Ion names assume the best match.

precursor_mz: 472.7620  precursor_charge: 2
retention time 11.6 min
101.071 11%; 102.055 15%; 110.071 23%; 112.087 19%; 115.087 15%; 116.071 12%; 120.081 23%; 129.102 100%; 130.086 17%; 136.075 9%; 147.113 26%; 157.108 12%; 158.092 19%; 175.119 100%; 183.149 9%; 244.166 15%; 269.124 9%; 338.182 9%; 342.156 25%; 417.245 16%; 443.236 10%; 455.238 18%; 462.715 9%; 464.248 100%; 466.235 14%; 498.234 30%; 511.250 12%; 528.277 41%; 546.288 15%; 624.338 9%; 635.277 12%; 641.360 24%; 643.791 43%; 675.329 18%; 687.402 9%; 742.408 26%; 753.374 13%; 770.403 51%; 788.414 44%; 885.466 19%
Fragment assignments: 175.12 = y1; 464.25 = prec-NH3++; 770.40 = b6; 788.41 = y6; 528.28 = b4; 742.41 = a6; 641.36 = b5; 112.09 = R-NH3 immonium; 158.09 = y1-NH3; 675.33 = y5; 417.25 = y3; 546.29 = y4; 102.06 = E immonium; 753.37 = b6-NH3; 157.11 = y1-H2O; 511.25 = b4-NH3; 624.34 = b5-NH3
Proposed peptides:
1. RIEELER | 70%
2. RLEELER | 25%
Leucine and isoleucine cannot be told apart here.
Neutral mass: 943.509 Da

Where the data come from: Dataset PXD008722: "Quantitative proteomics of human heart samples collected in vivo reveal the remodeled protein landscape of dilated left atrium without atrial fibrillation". The material is from Homo sapiens. Recorded for this sample: material: right atrium biopsy; clinical group: mitral valve regurgitation; fraction: 7. Protease: trypsin. The fragmentation method was HCD, and the measurements were made on Q Exactive.